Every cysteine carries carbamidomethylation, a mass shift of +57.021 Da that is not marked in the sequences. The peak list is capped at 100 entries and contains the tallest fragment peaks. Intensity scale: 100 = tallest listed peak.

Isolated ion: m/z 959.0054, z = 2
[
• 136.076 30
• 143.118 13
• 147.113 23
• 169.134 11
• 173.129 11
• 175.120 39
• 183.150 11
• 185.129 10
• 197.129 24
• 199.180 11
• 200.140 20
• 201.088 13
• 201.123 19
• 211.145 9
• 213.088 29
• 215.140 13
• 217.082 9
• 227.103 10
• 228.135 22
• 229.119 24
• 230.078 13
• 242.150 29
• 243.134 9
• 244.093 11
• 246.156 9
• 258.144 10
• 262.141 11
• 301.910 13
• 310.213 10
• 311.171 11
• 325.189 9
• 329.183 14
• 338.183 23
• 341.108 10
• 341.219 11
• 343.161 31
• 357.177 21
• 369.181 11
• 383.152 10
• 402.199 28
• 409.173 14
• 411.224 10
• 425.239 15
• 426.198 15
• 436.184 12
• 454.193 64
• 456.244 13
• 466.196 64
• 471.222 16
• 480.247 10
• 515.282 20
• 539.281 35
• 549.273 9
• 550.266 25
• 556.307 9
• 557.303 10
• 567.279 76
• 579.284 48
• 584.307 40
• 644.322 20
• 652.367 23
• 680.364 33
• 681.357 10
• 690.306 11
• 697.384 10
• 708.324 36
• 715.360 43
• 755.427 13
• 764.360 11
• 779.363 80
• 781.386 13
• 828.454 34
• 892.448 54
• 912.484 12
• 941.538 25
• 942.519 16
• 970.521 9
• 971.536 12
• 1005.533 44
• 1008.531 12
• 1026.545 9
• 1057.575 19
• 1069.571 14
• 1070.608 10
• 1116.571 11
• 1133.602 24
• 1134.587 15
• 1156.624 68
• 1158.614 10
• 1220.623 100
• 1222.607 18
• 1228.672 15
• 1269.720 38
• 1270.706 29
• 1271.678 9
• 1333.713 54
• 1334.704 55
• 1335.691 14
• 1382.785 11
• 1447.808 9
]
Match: GALDNLLSQLIAELGM(ox)DK
ID confidence: firm
Mods: oxidation on M16 | Theoretical neutral mass: 1915.9925 Da | Precursor mass error: +2.0 ppm | Matched intensity: 59% | Species: Homo sapiens | Order not shown by the fragments: G1-L3
Identified fragments: 147.11: y1 | 173.13: internal-LS-CO | 185.13: internal-AL | 200.14: internal-NL-CO | 201.09: internal-AE | 201.12: internal-LS | 215.14: internal-EL-CO | 228.14: internal-NL | 229.12: internal-LD | 230.08: internal-DN | 242.15: b3 | 243.13: internal-EL | 262.14: y2 | 329.18: a4 | 341.22: internal-NLL | 343.16: internal-LDN | 357.18: b4 | 402.20: y4-CH4SO | 409.17: y3 | 454.19: b5-NH3 | 456.24: internal-LDNL | 466.20: y4 | 471.22: b5 | 515.28: y5-CH4SO | 556.31: a6 | 567.28: b6-NH3 | 579.28: y5 | 584.31: b6 | 680.36: b7-NH3 | 690.31: y6-H2O | 697.38: b7 | 708.32: y6 | 779.36: y7 | 828.45: y8-CH4SO | 892.45: y8 | 912.48: b9 | 941.54: y9-CH4SO | 1005.53: y9 | 1008.53: b10-NH3 | 1116.57: y10-NH3 | 1133.60: y10 | 1156.62: y11-CH4SO | 1220.62: y11 | 1333.71: y12

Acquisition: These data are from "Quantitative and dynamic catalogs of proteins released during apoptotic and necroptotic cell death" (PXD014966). The sample material stems from Homo sapiens. The study maps proteins released by human myeloid cells undergoing TNF-induced apoptosis or necroptosis using label-free proteomics in time-course experiments. These runs are total proteomes of cells treated with vehicle, a caspase inhibitor, or TNF plus a SMAC mimetic for 1 to 7 hours. The sample: time: 7 h; method: label-free. The proteins underwent trypsin digestion. The experiment used HCD for fragmentation.